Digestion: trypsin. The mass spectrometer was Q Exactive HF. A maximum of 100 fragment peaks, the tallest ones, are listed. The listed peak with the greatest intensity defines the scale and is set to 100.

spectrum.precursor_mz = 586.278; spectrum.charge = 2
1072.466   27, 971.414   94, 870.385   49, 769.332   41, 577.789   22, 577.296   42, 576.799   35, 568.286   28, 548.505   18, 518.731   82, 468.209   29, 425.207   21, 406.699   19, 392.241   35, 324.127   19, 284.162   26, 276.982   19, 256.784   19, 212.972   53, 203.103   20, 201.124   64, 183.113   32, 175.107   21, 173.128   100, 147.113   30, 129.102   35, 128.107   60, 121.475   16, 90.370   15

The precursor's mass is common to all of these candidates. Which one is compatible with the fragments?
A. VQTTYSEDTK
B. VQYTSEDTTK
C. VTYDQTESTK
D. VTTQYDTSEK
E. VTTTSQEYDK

Answer: E

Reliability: 99%
Fragment matches: [(173.128, "a2"), (971.414, "y8"), (201.124, "b2"), (870.385, "y7"), (769.332, "y6"), (129.102, "y1-H2O"), (183.113, "b2-H2O"), (147.113, "y1"), (1072.466, "y9"), (284.162, "b3-H2O"), (425.207, "y3"), (175.107, "internal TT-CO"), (203.103, "internal TT")]